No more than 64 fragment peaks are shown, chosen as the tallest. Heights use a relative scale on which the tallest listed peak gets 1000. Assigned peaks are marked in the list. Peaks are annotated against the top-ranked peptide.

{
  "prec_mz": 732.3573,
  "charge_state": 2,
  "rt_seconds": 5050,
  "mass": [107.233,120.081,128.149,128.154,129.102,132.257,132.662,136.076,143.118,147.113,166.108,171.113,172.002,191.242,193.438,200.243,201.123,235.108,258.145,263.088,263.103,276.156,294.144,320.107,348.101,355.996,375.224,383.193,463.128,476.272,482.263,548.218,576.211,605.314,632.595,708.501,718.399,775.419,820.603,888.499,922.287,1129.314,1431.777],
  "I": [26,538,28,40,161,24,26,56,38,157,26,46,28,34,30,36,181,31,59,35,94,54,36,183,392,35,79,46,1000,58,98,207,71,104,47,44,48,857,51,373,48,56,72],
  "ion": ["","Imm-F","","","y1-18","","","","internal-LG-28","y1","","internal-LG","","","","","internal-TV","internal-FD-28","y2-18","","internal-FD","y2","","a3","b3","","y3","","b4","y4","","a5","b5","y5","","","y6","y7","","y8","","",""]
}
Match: C[Pyro-carbamidomethyl]GFDILGIETVEK
Chance of being right: 70%

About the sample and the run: Organism: Schistosoma mansoni. Experimental condition: material: esophageal fragment; time: adult, 45 days after mouse infection. The protein sample was treated with trypsin for digestion.